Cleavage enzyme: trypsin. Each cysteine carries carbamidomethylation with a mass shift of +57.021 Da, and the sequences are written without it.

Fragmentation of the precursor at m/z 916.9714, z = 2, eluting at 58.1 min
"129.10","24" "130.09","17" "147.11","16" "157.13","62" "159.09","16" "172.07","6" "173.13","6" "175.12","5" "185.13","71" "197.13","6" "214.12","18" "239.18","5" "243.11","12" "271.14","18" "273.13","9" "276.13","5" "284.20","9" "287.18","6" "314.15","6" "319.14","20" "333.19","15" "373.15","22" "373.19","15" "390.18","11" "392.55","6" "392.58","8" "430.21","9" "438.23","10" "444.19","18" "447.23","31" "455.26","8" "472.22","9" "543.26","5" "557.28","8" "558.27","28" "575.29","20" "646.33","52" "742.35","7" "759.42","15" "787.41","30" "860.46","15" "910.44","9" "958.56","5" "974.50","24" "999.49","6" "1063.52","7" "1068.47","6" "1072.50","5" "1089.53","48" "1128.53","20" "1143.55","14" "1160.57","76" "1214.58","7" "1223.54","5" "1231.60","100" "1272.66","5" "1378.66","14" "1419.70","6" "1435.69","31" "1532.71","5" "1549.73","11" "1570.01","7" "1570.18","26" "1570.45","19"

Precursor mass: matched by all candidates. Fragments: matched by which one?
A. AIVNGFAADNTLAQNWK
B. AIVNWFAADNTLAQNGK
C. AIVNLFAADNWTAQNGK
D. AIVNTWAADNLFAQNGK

A: AIVNGFAADNTLAQNWK. The number of matched b and y ions is 17 for A, 5 for B, 5 for C and 5 for D.

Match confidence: firm
Fragment annotation: 1231.60 is y11; 1160.57 is y10; 185.13 is b2; 157.13 is a2; 646.33 is y5; 1089.53 is y9; 447.23 is y3; 1435.69 is y13; 558.27 is y4-17; 974.50 is y8; 129.10 is y1-18; 575.29 is y4; 319.14 is NGF internal; 214.12 is VN internal; 271.14 is VNG internal; 130.09 is y1-17; 159.09 is imm(W); 147.11 is y1; 333.19 is y2; 860.46 is y7; 759.42 is y6; 1143.55 is y10-17; 1378.66 is y12; 243.11 is QN internal; 1549.73 is y14; 390.18 is NGFA internal; 438.23 is b5-17; 284.20 is b3; 430.21 is y3-17; 455.26 is b5; 1214.58 is y11-17; 314.15 is AQN internal; 172.07 is NG internal; 1532.71 is y14-17; 276.13 is GFA internal; 1072.50 is y9-17
Further peaks fit a co-eluting peptide: AYHEQLSVAEITNACFEPANQMVK/3 at m/z 917.43, with 742.35 is b6; 787.41 is y7; 999.49 is b9; 1063.52 is y9; 1128.53 is b10